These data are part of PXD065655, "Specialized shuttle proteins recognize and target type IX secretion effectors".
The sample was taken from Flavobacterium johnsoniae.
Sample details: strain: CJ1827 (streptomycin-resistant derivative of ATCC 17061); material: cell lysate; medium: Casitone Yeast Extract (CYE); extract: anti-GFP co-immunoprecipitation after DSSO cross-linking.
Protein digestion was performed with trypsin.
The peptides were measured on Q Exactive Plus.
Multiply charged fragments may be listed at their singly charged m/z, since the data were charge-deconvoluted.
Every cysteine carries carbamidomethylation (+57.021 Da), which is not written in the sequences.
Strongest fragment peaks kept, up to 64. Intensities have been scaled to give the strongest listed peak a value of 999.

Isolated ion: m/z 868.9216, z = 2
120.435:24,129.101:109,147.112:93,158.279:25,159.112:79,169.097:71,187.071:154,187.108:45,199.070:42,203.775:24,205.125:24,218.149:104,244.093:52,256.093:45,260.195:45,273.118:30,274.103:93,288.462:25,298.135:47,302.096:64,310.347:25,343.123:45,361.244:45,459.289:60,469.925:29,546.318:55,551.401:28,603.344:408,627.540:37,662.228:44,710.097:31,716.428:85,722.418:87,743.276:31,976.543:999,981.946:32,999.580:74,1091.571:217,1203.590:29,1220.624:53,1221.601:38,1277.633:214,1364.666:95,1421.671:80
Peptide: VSEGSGEDPYLGSQIAK, confident
Molecular formula: C74H117N19O29; Calculated mass: 1735.8265 Da; Mass error: +1.3 ppm; Share of listed intensity explained: 77%; Precursor neutral mass: 1735.829 Da; Order taken from the database: V1-S2, E3-G4, G6-E7, P9-Y10, Q14-I15
Peak assignments: 129.10 -> y1-H2O | 147.11 -> y1 | 159.11 -> a2 | 169.10 -> b2-H2O | 187.07 -> internal-EG | 187.11 -> b2 | 218.15 -> y2 | 256.09 -> internal-SEG-H2O | 273.12 -> internal-GSQ | 274.10 -> internal-SEG | 298.14 -> b3-H2O | 302.10 -> internal-GED | 459.29 -> y4 | 546.32 -> y5 | 603.34 -> y6 | 716.43 -> y7 | 743.28 -> b8-H2O | 976.54 -> y9 | 1091.57 -> y10 | 1203.59 -> y11-NH3 | 1277.63 -> y12 | 1364.67 -> y13